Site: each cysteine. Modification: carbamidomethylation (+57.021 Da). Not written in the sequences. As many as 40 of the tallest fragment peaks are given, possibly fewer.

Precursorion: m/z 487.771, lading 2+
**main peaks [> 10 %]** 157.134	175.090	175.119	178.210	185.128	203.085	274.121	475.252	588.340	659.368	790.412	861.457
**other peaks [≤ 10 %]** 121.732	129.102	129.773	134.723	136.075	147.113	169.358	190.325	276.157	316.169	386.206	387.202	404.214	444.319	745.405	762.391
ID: LAMALAQEK
ID confidence: 99%
Modifications: none
Molecular formula: C42H75N11O13S
Monoisotopic mass: 973.5267 Da
Backbone bonds with an ion: 8 of 8
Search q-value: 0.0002
Neutral mass: 973.527 Da
Stretches of unproven order: none
Annotated peaks: 129.10 y1-H2O, 147.11 y1, 157.13 a2, 175.09 int(AM-CO), 185.13 b2, 203.09 int(AM), 274.12 int(AMA), 276.16 y2, 316.17 b3, 386.21 y3-H2O, 387.20 b4, 404.21 y3, 475.25 y4, 588.34 y5, 659.37 y6, 790.41 y7, 861.46 y8

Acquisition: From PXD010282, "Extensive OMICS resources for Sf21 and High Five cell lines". Species in the dataset: Spodoptera frugiperda and Trichoplusia ni. The enzyme used for digestion was trypsin. Fragments with a clear isotope pattern were recalculated as singly charged ions.